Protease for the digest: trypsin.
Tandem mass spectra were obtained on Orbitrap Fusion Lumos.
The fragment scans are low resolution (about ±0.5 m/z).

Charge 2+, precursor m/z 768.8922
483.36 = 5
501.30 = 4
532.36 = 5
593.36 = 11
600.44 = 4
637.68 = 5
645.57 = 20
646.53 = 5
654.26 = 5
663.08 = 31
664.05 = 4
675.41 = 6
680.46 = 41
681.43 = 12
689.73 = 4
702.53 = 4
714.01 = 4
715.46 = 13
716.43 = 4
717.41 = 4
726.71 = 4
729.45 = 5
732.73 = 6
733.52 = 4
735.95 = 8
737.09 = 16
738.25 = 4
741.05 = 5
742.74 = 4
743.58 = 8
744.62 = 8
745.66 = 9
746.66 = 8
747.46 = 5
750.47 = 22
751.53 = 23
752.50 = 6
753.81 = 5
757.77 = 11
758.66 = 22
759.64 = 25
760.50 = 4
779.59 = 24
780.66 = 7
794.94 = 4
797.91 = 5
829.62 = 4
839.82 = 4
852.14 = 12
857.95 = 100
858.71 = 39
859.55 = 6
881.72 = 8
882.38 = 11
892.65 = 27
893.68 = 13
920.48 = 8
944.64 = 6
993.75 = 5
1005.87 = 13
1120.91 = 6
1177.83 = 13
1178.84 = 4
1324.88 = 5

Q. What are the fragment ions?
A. 593.36 is y_5, 680.46 is y_6 +S, 779.59 is y_7 +V, 892.65 is y_8 +I, 1005.87 is y_9 +I, 1120.91 is y_10 +D, 1177.83 is y_11 +G, 1324.88 is y_12 +M(+15.99), 663.08 is y_12²⁺, 532.36 is b_5, 645.57 is b_6 +I, 758.66 is b_7 +I, 944.64 is b_9 +VS, 646.53 is b_6 13C, 681.43 is y_6 13C, 780.66 is y_7 13C, 893.68 is y_8 13C, 1178.84 is y_11 13C

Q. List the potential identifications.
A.
- LVM(+15.99)GDIIVSM(+15.99)NGQK, probability 99%

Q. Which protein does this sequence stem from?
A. PDZ domain-containing protein (SELMODRAFT_149210, D8RRH5), residues 296 to 309.